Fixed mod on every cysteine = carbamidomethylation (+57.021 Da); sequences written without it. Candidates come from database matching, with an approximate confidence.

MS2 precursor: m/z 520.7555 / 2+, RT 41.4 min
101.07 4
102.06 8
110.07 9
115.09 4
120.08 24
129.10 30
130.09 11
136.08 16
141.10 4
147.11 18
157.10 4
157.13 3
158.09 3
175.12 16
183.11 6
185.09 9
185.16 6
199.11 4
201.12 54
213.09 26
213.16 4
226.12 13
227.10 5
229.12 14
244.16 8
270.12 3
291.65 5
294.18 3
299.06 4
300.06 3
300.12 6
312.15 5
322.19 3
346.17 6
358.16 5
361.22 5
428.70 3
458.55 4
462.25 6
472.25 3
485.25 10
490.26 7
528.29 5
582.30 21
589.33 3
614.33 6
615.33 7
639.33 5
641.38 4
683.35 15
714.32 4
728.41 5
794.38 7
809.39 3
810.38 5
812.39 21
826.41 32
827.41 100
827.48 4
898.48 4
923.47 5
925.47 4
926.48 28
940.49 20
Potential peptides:
1) DLETPYFR, probability 0.99
Molecular formula: C48H69N11O15; Calculated mass: 1039.4975 Da; Measured neutral mass: 1039.496 Da; Peptide ends: one end was not made by the enzyme; Order taken from the database: none
Assignments: 175.12 -> y1; 322.19 -> y2; 485.25 -> y3; 582.30 -> y4; 291.65 -> y4(2+); 683.35 -> y5; 812.39 -> y6; 925.47 -> y7; 229.12 -> b2; 358.16 -> b3; 158.09 -> y1-NH3; 794.38 -> y6-H2O; 201.12 -> a2; 102.06 -> E immonium; 120.08 -> F immonium; 136.08 -> Y immonium

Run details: Proteins were digested with trypsin. Spectra from Q Exactive HF-X.